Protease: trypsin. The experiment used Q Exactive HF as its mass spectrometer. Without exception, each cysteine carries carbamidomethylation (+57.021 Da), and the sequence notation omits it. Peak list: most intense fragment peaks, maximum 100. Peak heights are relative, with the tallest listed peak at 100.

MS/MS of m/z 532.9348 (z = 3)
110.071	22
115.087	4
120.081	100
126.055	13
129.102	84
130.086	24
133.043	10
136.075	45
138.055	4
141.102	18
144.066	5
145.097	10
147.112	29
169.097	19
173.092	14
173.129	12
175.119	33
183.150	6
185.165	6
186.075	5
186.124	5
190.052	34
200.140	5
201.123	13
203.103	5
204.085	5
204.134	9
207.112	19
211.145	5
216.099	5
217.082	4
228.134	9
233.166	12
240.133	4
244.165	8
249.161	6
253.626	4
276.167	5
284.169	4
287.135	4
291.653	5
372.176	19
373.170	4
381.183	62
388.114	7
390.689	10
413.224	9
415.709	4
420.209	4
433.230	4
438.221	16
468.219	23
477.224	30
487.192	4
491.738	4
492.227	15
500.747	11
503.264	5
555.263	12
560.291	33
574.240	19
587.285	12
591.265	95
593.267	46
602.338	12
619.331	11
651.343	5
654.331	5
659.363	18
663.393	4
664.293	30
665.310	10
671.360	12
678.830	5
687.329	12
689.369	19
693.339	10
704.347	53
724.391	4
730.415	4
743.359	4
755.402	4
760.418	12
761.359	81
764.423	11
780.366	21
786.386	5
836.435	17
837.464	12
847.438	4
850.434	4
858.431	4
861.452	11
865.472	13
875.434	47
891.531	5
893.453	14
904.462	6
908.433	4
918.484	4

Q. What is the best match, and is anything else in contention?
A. {"TAAHSPQSLLNGMNR": 0.99}

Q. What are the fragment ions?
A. 110.071 immonium H, 145.097 a_2, 173.092 b_2, 175.119 y_1, 381.183 b_4, 390.689 b_8++, 420.209 y_3, 438.221 b_9-H2O++, 468.219 b_5, 477.224 y_4, 574.240 y_5-NH3, 591.265 y_5, 687.329 y_6-NH3, 693.339 b_7, 704.347 y_6, 780.366 b_8, 875.434 b_9-H2O, 893.453 b_9, 904.462 y_8
Likely also present: M[Oxidation]KLNVSFPATGCQK (3+, m/z 532.93): 147.112 y_1, 492.227 y_4, 503.264 b_4, 602.338 b_5, 689.369 b_6, 761.359 y_7, 836.435 b_7, 908.433 y_8